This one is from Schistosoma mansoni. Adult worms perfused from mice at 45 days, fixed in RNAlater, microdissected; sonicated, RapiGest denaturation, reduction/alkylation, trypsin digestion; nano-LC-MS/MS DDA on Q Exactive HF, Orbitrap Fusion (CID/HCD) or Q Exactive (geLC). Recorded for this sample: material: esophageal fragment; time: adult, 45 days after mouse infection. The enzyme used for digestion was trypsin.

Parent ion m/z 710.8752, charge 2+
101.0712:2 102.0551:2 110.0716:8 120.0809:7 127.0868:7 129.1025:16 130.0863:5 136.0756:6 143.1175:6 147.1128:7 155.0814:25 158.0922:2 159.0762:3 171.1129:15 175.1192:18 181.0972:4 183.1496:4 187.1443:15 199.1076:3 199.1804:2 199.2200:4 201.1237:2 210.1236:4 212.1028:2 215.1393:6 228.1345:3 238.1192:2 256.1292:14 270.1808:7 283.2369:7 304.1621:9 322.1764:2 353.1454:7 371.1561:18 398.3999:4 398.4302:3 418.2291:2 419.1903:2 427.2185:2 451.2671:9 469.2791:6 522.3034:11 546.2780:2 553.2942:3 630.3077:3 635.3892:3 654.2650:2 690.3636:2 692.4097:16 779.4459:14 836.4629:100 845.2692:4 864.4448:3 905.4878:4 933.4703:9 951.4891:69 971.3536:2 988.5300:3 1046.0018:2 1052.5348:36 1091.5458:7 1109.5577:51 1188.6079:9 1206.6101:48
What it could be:
- ITPGTN[Deamidated]GSGLAYLR 99%
Elemental formula: C62H101N17O21; Calculated mass: 1419.7358 Da; Error: +0.0 ppm; Explained intensity: 77%; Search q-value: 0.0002; Protein match: Titin (A0A5K4F423); Protein's organism: Schistosoma mansoni; Order not shown by the fragments: I1-T2, Y12-L13
Peaks accounted for:
101.0712 2 ?
102.0551 2 ?
110.0716 8 ?
120.0809 7 ?
127.0868 7 PG-CO internal
129.1025 16 ?
130.0863 5 ?
136.0756 6 immonium Y
143.1175 6 GL-CO internal
147.1128 7 ?
155.0814 25 PG internal
158.0922 2 y1-NH3
159.0762 3 GT internal
171.1129 15 GL internal
175.1192 18 y1
181.0972 4 TP-H2O internal
183.1496 4 ?
187.1443 15 a2
199.1076 3 TP internal
199.1804 2 ?
199.2200 4 ?
201.1237 2 ?
210.1236 4 ?
212.1028 2 ?
215.1393 6 b2
228.1345 3 ?
238.1192 2 TPG-H2O internal
256.1292 14 TPG internal
270.1808 7 ?
283.2369 7 ?
304.1621 9 ?
322.1764 2 ?
353.1454 7 ?
371.1561 18 PGTN[Deamidated] internal
398.3999 4 ?
398.4302 3 ?
418.2291 2 ?
419.1903 2 ?
427.2185 2 ?
451.2671 9 y3
469.2791 6 ?
522.3034 11 y4
546.2780 2 y11-H2O++
553.2942 3 ?
630.3077 3 ?
635.3892 3 y5
654.2650 2 ?
690.3636 2 ?
692.4097 16 y6
779.4459 14 y7
836.4629 100 y8
845.2692 4 ?
864.4448 3 ?
905.4878 4 ?
933.4703 9 ?
951.4891 69 y9
971.3536 2 ?
988.5300 3 ?
1046.0018 2 ?
1052.5348 36 y10
1091.5458 7 y11-H2O
1109.5577 51 y11
1188.6079 9 y12-H2O
1206.6101 48 y12